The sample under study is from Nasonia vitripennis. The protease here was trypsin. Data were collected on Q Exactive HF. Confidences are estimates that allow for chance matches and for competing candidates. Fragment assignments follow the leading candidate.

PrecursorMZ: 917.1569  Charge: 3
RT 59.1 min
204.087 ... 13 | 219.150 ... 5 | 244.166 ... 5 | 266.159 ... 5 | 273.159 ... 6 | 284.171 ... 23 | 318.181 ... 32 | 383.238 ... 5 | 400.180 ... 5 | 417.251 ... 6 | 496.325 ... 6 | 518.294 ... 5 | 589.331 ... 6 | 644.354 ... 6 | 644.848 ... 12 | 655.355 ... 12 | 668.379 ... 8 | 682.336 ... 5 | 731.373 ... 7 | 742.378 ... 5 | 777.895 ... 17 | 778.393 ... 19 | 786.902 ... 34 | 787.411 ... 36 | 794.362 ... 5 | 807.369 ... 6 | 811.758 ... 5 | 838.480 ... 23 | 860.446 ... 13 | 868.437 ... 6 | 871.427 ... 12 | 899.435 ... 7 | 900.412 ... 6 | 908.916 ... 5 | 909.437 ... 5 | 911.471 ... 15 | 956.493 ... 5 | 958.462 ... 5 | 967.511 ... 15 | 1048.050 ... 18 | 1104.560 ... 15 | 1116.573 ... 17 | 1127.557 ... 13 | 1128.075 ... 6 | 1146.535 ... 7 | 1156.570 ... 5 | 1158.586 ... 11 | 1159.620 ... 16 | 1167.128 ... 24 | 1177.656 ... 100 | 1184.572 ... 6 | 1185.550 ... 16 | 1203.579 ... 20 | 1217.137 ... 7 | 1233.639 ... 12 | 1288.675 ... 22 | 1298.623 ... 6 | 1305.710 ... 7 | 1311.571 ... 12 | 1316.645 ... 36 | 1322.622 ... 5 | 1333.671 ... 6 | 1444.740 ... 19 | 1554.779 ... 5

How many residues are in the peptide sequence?
26 amino acid residues.

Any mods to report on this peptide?
No, nothing to report.

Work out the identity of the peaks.
284.171 y(2) +HK, 383.238 y(3) +V, 496.325 y(4) +I, 668.379 y(6) +GD, 838.480 y(8) +GL, 967.511 y(9) +E, 1177.656 y(11) +PL, 589.331 y(11)^2, 1305.710 y(12) +Q, 1048.050 y(20)^2, 1116.573 y(21)^2 +H, 860.446 y(24)^3 +FVT, 318.181 b(3) +AVF, 417.251 b(4) +V, 518.294 b(5) +T, 655.355 b(6) +H, 742.378 b(7) +S, 871.427 b(8) +E, 958.462 b(9) +S, 1146.535 b(11) +ST, 1203.579 b(12) +G, 1316.645 b(13) +L, 1444.740 b(14) +K, 786.902 b(15)^2 +Q, 956.493 b(18)^2 +PLE, 1127.557 b(22)^2, 1233.639 b(24)^2 +IV, 266.159 y(2)-H2O, 1288.675 y(12)-NH3, 644.354 y(12)-H2O^2, 644.848 y(12)-NH3^2, 1158.586 y(22)-NH3^2, 1185.550 b(12)-H2O, 1298.623 b(13)-H2O, 1554.779 b(15)-H2O, 777.895 b(15)-H2O^2, 778.393 b(15)-NH3^2, 911.471 p-NH3^3, 787.411 b(15)^2 isotope

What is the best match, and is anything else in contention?
AVFVTHSESSTGLKQPLEGLGDIVHK [almost certain]